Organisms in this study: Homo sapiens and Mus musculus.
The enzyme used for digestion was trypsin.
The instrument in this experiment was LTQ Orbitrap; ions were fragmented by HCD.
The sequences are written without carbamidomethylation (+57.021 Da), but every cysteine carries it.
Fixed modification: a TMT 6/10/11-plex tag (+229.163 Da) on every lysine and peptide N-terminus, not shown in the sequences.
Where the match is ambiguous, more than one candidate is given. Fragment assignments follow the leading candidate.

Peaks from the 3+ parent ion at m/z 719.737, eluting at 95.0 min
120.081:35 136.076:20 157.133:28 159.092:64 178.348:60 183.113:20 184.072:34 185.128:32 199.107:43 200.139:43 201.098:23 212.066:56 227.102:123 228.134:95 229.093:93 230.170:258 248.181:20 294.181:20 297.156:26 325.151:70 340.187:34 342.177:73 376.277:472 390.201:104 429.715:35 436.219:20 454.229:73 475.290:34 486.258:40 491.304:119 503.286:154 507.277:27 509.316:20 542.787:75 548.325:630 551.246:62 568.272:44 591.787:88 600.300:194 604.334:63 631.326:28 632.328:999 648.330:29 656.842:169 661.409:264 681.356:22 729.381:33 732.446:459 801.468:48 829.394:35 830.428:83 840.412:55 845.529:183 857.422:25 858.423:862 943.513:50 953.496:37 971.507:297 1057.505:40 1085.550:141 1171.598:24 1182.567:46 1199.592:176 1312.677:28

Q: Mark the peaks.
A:
* 157.133 = int(IA-CO)
* 185.128 = int(IA)
* 199.107 = int(EP-CO)
* 200.139 = int(LN-CO)
* 201.098 = int(NN-CO)
* 227.102 = int(EP)
* 228.134 = int(LN)
* 229.093 = int(NN)
* 230.170 = whole tag
* 340.187 = int(IEP)
* 342.177 = int(LNN)
* 376.277 = y1
* 390.201 = b1
* 454.229 = int(PELN)
* 475.290 = a2
* 491.304 = y2
* 503.286 = b2
* 548.325 = y3
* 568.272 = int(PELNN)
* 604.334 = a3
* 632.328 = b3
* 661.409 = y4
* 681.356 = int(PELNNL)
* 729.381 = b4
* 732.446 = y5
* 830.428 = a5
* 840.412 = b5-H2O
* 845.529 = y6
* 858.423 = b5
* 943.513 = a6
* 953.496 = b6-H2O
* 971.507 = b6
* 1085.550 = b7
* 1171.598 = a8
* 1182.567 = b8-NH3
* 1199.592 = b8
* 1312.677 = b9

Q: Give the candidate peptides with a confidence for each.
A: CIEPELNNLIALGDK (0.99)

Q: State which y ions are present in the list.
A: y1, y2, y3, y4, y5 and y6.

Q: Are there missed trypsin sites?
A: Count: 0.

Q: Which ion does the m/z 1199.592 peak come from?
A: The peak at m/z 1199.592 is assigned to b8, which represents the first 8 residues (CIEPELNN), charge 1+.

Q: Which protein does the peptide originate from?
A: Exocyst complex component 1 (EXOC1, Q9NV70, Homo sapiens), residues 589 to 603; the same sequence is also encoded elsewhere (other genes: 1).